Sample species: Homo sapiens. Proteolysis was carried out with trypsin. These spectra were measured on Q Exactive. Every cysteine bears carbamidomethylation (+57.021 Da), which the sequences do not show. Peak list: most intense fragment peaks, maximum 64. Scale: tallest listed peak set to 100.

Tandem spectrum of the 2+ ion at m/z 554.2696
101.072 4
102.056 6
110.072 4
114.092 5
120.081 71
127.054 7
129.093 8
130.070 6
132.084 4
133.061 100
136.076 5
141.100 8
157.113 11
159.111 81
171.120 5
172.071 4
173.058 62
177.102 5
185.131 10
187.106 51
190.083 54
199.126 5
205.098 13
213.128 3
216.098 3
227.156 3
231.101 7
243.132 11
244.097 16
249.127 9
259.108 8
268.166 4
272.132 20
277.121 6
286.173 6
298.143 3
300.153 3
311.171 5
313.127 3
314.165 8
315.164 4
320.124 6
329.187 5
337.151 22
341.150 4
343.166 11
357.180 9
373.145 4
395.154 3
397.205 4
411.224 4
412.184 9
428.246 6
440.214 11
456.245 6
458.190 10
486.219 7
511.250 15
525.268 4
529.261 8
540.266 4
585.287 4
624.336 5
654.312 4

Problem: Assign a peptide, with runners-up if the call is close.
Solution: SVVGDALEFGN
P(correct): 0.99
Close rivals: none close

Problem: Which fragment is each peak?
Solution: 102.06 Imm-E | 120.08 Imm-F | 133.06 y1 | 159.11 a2 | 172.07 y2-H2O | 173.06 y2-NH3 | 177.10 FG-CO internal | 187.11 b2 | 190.08 y2 | 205.10 FG internal | 243.13 LE internal | 268.17 b3-H2O | 286.17 b3 | 300.15 DAL internal | 320.12 y3-NH3 | 337.15 y3 | 440.21 b5-H2O | 511.25 b6-H2O | 529.26 b6 | 624.34 b7-H2O

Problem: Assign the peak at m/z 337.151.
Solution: m/z 337.151: y3, the last 3 residues (FGN), charge 1+.

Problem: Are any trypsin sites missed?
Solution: None were missed.